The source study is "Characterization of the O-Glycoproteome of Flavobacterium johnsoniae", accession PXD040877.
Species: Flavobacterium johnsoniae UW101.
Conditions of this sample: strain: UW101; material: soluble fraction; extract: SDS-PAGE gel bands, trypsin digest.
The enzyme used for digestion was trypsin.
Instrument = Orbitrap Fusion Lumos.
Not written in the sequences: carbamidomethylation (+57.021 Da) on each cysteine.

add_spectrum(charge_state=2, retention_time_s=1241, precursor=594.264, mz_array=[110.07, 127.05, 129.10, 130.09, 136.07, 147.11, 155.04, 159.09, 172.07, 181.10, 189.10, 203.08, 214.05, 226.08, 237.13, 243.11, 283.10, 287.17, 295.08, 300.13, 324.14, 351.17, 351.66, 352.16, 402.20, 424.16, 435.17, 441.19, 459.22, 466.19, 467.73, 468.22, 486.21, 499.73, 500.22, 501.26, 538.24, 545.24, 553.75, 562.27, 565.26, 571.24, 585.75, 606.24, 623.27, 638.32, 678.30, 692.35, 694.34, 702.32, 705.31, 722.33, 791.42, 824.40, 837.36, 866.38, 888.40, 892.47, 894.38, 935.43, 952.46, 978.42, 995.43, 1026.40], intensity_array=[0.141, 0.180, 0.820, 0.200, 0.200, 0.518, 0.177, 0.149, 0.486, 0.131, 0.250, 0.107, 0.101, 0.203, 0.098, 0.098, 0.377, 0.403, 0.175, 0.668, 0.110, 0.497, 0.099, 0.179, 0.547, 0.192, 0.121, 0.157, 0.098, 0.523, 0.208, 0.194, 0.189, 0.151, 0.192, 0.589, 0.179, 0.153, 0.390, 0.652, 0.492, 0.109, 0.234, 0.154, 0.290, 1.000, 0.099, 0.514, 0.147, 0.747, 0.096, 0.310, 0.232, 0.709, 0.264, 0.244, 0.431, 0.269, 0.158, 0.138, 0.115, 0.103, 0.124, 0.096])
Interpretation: GNQWHVDGM(ox)K
How sure: 0.99
PTMs: oxidation on M9 | Share of listed intensity explained: 73% | Bonds covered: 8 of 9 | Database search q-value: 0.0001 | Protein: prolyl oligopeptidase (Fjoh_5032, A5F9U0) | Position in protein: 525-534 | Species: Flavobacterium johnsoniae | Stretches of unproven order: G1-N2
Fragment matches: 110.07 imm. H | 129.10 y1-H2O+ | 130.09 y1-NH3+ | 147.11 y1+ | 155.04 b2-NH3+ | 159.09 imm. W | 172.07 b2+ | 237.13 int HV | 243.11 int NQ | 283.10 b3-NH3+ | 287.17 y3-CH4SO+ | 300.13 b3+ | 324.14 int WH | 351.17 y3+ | 351.66 y6++ | 352.16 int HVD | 402.20 y4-CH4SO+ | 466.19 y4+ | 486.21 b4+ | 499.73 y8-H2O++ | 500.22 y8-NH3++ | 501.26 y5-CH4SO+ | 538.24 int WHVD | 562.27 precursor-CH4SO++ | 565.26 y5+ | 585.75 precursor-NH3++ | 606.24 b5-NH3+ | 623.27 b5+ | 638.32 y6-CH4SO+ | 694.34 a6+ | 702.32 y6+ | 705.31 b6-NH3+ | 722.33 b6+ | 824.40 y7-CH4SO+ | 837.36 b7+ | 888.40 y7+ | 894.38 b8+ | 952.46 y8-CH4SO+